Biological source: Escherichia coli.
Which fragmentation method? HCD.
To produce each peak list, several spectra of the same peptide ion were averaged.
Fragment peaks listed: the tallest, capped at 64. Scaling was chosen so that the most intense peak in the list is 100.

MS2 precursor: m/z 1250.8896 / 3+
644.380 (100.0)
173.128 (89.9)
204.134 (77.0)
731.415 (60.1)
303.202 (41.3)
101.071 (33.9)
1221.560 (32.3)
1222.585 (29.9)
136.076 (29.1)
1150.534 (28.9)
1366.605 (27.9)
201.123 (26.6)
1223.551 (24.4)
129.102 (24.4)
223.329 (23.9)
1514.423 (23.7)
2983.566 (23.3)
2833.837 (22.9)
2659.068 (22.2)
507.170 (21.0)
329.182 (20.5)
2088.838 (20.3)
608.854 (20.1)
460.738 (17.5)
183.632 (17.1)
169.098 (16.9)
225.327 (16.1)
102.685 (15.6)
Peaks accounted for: y2 +GK (204.134) | y3 +V (303.202) | y6 +PMI (644.380) | y7 +S (731.415) | y10 +C(+57.02)C(+57.02)V (1150.534) | y11 +A (1221.560) | b2 +SL (201.123) | b3 +Q (329.182) | y1-18 (129.102) | a2 (173.128) | internal C(+57.02)C(+57.02)VS (507.170) | immonium Q (101.071) | immonium Y (136.076)
Peptide: SLQYENDDLMRPDFNNDDYAIAC(+57.02)C(+57.02)VSPMIVGK
Reliability: 90%
Other contenders: nothing close
Formula: C159H244N42O55S4
Calculated mass: 3749.6470 Da
Bond coverage: 8 of 31
Protein: Formate acetyltransferase 1 (pflB, P09373)
Organism: Escherichia coli
Residues the ladder does not order: S1-L2, Y4-I21, C23-V25, P27-I29, G31-K32